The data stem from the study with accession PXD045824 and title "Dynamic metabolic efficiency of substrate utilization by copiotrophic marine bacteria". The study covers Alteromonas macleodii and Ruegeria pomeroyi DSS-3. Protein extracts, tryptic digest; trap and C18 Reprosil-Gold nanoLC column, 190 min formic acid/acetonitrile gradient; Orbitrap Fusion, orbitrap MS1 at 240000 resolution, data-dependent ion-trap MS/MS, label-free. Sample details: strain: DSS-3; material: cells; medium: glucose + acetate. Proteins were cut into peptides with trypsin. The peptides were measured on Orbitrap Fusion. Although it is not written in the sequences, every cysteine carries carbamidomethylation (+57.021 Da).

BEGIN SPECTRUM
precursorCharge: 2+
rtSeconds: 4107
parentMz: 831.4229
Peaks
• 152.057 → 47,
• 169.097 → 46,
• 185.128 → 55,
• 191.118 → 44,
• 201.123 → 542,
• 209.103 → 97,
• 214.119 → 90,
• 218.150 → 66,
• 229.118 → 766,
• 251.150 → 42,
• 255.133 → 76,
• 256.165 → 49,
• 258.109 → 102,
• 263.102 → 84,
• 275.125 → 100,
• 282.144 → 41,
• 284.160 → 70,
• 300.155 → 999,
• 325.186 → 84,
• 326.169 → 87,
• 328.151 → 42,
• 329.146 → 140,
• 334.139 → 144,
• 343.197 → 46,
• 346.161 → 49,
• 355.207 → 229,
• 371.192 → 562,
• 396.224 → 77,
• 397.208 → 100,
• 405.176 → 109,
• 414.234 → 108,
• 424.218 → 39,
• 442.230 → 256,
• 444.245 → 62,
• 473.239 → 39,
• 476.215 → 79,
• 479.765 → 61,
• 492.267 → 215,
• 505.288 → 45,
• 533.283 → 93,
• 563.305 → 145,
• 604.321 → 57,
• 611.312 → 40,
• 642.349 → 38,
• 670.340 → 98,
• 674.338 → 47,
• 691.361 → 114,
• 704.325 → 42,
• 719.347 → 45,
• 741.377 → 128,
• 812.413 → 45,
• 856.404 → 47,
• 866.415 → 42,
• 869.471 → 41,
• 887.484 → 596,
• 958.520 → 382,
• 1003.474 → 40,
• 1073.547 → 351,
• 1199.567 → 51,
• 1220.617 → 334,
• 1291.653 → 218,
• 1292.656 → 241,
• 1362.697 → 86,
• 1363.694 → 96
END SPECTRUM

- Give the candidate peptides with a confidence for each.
  1. DLAAAFDAPVQAHHAK, confident

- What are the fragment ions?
  218.150 y2; 355.207 y3; 492.267 y4; 563.305 y5; 691.361 y6; 887.484 y8; 444.245 y8²⁺; 958.520 y9; 479.765 y9²⁺; 1073.547 y10; 1220.617 y11; 1291.653 y12; 1362.697 y13; 229.118 b2; 300.155 b3; 371.192 b4; 442.230 b5; 704.325 b7; 674.338 y6-NH3; 282.144 b3-H2O; 424.218 b5-H2O; 201.123 a2; 343.197 a4; 414.234 a5; 169.097 int AP; 185.128 int LA; 209.103 int AH; 214.119 int AAA; 256.165 int LAA; 263.102 int FD; 275.125 int HH; 325.186 int PVQ; 334.139 int AFD; 346.161 int AHH; 396.224 int APVQ; 405.176 int AAFD; 533.283 int PVQAH; 670.340 int PVQAHH; 1292.656 y12+i; 1363.694 y13+i

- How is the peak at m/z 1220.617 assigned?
  That's y11 at m/z 1220.617, in other words the last 11 residues (FDAPVQAHHAK), charge 1+.